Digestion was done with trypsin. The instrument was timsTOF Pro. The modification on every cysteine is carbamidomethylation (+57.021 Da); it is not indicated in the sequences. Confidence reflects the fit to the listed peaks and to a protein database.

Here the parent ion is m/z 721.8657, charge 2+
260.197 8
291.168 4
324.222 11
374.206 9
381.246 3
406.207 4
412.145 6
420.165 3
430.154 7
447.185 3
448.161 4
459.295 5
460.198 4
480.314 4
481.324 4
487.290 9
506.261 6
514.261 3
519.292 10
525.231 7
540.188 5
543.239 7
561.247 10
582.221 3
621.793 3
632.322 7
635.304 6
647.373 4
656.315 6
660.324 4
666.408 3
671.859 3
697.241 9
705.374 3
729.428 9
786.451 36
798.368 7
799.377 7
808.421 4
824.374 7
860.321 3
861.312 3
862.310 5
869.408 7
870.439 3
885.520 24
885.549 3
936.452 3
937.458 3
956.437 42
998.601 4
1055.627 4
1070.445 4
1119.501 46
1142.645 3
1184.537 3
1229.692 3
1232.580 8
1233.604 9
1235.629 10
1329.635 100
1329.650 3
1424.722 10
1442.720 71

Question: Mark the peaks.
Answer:
  260.197 y2
  374.206 PLY internal
  459.295 a4
  487.290 b4
  506.261 y4
  635.304 y5
  656.315 y11-18^2
  798.368 y6
  799.377 y6 13C
  808.421 b7
  869.408 y7
  937.458 b8
  956.437 y8
  1119.501 y9
  1232.580 y10
  1329.635 y11
  1442.720 parent

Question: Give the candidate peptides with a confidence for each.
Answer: IPLYSAYEMDIK
Probability: 99%
Also possible: none

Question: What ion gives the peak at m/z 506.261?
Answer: Assignment for m/z 506.261: y4, i.e. the last 4 residues (MDIK), charge 1+.

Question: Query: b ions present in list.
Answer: b4, b7 and b8.